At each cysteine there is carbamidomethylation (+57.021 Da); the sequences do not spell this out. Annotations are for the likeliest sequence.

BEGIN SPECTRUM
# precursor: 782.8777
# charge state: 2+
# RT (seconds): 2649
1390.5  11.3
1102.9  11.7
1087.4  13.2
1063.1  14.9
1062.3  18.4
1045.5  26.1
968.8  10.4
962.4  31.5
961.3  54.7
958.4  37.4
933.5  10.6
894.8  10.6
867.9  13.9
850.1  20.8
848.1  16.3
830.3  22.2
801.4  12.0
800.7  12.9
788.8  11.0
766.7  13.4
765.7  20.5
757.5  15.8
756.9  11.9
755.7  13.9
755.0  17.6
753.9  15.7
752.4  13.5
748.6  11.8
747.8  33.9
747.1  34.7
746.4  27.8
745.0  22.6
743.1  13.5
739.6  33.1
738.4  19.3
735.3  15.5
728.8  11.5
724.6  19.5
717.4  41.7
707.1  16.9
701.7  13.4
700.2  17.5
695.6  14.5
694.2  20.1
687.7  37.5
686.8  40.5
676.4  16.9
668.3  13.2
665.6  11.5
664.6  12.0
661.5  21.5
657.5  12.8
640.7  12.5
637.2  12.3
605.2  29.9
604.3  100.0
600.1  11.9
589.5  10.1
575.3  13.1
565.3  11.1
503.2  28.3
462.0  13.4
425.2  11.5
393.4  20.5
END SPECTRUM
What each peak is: 503.2 (y4), 604.3 (y5 +T), 717.4 (y6 +I), 830.3 (y7 +L), 958.4 (y8 +Q), 1087.4 (y9 +E), 747.1 (y12++ +DYQ), 735.3 (b6), 848.1 (b7 +L), 961.3 (b8 +I), 1062.3 (b9 +T), 1390.5 (b12 +EQA), 700.2 (y6-NH3), 605.2 (y5 isotope), 962.4 (b8 isotope)
Suggested sequence: ADYQEQLITEQAR
Confidence: 99%
Other contenders: none found
PTMs: none; Monoisotopic mass: 1563.7529 Da; Mass error: -7.7 ppm; Bonds covered: 8 of 12; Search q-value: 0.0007; Source protein: Polyphosphate kinase-2-related domain-containing protein (PP_1752, Q88M23); Measured neutral mass: 1563.741 Da; Order taken from the database: D2-Q4, E10-A12

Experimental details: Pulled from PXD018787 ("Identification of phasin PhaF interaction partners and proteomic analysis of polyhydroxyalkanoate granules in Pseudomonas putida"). Sample from Pseudomonas putida KT2440. Recorded for this sample: strain: KT2440; material: PHA granules; medium: M63 nitrogen-limited minimal medium with 15 mM sodium octanoate; time: 24 hours; extract: glycerol gradient granule isolation. Cleavage enzyme: trypsin. MS2 spectra: CID, acquired on LTQ Orbitrap Velos. MS2 resolution: low (0.5 m/z tolerance).